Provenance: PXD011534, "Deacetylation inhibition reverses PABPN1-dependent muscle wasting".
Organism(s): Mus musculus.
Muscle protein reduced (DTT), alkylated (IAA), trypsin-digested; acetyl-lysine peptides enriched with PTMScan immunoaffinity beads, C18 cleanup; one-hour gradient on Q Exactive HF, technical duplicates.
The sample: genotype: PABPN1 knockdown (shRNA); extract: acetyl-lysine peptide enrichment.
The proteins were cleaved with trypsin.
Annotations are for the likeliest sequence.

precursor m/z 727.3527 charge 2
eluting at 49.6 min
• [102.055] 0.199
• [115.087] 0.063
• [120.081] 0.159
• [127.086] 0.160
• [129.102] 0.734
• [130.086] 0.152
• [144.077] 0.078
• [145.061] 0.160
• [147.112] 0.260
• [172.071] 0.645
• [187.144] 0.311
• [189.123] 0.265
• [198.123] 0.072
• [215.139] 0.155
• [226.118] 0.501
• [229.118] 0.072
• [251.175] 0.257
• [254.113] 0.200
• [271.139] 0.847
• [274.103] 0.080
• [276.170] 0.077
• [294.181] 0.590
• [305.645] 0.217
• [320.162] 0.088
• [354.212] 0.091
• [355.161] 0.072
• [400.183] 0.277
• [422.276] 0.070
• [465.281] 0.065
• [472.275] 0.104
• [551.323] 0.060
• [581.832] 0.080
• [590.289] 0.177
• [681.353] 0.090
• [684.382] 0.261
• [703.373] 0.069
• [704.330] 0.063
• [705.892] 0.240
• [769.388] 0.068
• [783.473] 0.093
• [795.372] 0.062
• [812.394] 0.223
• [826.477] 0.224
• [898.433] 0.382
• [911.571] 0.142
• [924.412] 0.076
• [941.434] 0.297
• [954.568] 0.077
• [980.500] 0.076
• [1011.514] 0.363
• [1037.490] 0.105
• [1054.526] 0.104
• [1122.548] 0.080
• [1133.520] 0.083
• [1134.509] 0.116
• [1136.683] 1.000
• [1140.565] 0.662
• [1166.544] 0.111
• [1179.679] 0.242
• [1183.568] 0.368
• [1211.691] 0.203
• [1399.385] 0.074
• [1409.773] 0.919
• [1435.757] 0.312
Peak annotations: y1 at 147.112, y2 at 294.181, y3 at 465.281, y5 at 681.353, y6 at 812.394, y7 at 941.434, y8 at 1054.526, y9 at 1183.568, b2 at 172.071, b3 at 271.139, b4 at 400.183, y1-H2O at 129.102, y1-NH3 at 130.086, y2-H2O at 276.170, y6-NH3 at 795.372, y7-NH3 at 924.412, y8-NH3 at 1037.490, y9-NH3 at 1166.544, b3-NH3 at 254.113, a2 at 144.077, imm E at 102.055, imm F at 120.081
Candidate sequences:
1. NGVEIEMSEK[+43.0058]FK (70%)
Precursor neutral mass: 1452.691 Da